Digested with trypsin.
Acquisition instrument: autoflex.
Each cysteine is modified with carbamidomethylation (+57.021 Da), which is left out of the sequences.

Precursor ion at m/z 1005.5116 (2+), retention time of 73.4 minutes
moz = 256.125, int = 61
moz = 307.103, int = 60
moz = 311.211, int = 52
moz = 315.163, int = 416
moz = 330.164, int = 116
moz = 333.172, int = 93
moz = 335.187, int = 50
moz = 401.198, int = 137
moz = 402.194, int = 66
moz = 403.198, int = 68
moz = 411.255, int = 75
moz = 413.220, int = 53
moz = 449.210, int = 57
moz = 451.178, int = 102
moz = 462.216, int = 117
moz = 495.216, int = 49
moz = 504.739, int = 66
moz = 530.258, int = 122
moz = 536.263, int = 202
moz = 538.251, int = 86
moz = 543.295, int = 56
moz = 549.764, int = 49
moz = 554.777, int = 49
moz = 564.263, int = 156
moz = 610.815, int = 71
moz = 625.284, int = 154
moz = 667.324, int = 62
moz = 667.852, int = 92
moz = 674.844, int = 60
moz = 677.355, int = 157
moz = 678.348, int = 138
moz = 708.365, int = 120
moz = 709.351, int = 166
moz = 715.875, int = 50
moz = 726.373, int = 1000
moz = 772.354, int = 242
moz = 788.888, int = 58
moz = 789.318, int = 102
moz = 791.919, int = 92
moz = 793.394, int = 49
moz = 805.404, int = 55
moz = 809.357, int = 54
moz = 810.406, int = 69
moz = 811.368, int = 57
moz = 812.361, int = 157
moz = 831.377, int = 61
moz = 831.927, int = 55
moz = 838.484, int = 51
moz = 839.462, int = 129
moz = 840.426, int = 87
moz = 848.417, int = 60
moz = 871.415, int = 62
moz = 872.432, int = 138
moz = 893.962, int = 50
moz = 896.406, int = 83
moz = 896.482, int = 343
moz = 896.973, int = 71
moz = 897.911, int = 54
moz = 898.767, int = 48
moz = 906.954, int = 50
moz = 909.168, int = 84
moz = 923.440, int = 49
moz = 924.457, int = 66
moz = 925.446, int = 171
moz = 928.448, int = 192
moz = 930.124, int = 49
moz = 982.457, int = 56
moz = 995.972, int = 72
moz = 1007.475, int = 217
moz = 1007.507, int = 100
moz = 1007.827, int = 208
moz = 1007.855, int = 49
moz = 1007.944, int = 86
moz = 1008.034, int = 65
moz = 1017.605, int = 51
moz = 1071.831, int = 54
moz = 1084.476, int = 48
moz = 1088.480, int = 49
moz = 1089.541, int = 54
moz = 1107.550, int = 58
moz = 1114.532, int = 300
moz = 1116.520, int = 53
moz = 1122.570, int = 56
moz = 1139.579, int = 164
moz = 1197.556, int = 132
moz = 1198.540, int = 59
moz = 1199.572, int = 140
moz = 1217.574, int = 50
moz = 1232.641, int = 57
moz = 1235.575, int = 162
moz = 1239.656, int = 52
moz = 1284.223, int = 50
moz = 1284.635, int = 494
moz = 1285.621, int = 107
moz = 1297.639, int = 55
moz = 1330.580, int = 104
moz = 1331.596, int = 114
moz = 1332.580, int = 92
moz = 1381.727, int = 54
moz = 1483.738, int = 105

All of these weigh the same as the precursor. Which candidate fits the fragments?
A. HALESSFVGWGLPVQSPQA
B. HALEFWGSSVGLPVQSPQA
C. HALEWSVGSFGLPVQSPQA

A.

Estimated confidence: confident
Interpreted peaks: y3 = 315.163, internal LES = 330.164, internal ALES = 401.198, y4 = 402.194, internal ESSF = 451.178, y5 = 530.258, b5 = 538.251, b6 = 625.284, y7-H2O = 708.365, y7-NH3 = 709.351, y7 = 726.373, b7 = 772.354, y8 = 839.462, b16 2+ = 848.417, b8 = 871.415, y9 = 896.482, b9 = 928.448, b10 = 1114.532, y11-NH3 = 1122.570, y11 = 1139.579, b12 = 1284.635